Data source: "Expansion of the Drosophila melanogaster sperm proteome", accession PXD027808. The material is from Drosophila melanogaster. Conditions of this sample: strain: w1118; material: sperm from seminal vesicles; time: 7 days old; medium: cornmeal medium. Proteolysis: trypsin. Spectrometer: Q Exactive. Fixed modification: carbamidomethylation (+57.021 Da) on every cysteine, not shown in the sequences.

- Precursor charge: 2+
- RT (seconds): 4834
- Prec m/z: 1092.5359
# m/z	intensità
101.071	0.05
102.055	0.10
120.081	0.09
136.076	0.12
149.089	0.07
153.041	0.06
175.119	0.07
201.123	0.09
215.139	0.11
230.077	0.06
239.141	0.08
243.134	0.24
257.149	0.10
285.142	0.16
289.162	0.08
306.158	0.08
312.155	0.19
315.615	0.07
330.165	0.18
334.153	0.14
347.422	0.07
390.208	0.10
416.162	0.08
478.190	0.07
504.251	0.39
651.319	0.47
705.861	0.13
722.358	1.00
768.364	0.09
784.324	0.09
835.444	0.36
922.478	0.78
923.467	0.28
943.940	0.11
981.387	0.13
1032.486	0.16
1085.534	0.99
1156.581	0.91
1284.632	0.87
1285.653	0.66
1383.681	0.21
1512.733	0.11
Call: LESLNDEVQAYSLAFNTNR
Estimated probability: 0.99
Elemental formula: C94H146N26O34
Calculated mass: 2183.0495 Da
Mass error: +3.6 ppm
Explained intensity: 75%
Backbone bonds with an ion: 15 of 18
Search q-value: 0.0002
Peak assignments: {"175.12": "y(1)", "289.16": "y(2)", "390.21": "y(3)", "504.25": "y(4)", "651.32": "y(5)", "722.36": "y(6)", "835.44": "y(7)", "922.48": "y(8)", "1085.53": "y(9)", "1156.58": "y(10)", "1284.63": "y(11)", "1383.68": "y(12)", "1512.73": "y(13)", "243.13": "b(2)", "330.17": "b(3)", "312.16": "b(3)-H2O", "784.32": "b(7)-NH3", "215.14": "a(2)", "201.12": "internal-SL", "230.08": "internal-ND", "101.07": "Q immonium", "102.06": "E immonium", "120.08": "F immonium", "136.08": "Y immonium"}